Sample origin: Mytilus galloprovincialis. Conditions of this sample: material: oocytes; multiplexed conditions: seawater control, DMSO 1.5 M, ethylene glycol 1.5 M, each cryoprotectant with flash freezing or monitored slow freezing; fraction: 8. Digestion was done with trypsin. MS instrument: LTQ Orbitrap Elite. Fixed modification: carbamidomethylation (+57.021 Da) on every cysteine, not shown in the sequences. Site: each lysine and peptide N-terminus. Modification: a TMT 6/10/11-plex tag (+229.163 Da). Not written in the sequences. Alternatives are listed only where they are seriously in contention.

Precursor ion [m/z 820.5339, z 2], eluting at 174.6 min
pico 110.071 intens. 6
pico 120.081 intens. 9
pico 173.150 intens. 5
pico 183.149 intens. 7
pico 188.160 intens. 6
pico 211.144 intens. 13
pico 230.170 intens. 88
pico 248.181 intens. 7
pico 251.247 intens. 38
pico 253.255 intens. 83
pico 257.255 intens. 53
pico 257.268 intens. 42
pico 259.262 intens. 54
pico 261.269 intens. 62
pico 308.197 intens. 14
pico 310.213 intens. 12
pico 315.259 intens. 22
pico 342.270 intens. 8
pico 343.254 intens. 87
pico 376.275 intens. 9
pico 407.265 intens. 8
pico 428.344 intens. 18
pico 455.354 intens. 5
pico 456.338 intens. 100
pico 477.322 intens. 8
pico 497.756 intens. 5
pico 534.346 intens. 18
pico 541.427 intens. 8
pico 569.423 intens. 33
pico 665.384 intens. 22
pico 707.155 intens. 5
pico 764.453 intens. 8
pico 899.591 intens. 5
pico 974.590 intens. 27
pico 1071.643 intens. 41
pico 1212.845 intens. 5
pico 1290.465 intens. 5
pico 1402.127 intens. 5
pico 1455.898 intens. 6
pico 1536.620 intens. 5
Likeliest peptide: LLIPPLVMGTK
P(correct): 99%
PTMs: only the fixed ones
Calculated mass: 1639.0512 Da
Precursor error: +1.2 ppm
Backbone bonds with an ion: 9 of 10
Precursor neutral mass: 1639.053 Da
Residues whose order the peaks leave open: P5-L6
Fragment ions: int. IP-CO (183.149); int. IP (211.144); intact tag (230.170); int. IPP (308.197); int. PLV (310.213); a1 (315.259); b1 (343.254); y1 (376.275); int. PPLV (407.265); a2 (428.344); b2 (456.338); y2 (477.322); y3 (534.346); a3 (541.427); b3 (569.423); y4 (665.384); y5 (764.453); y7 (974.590); y8 (1071.643)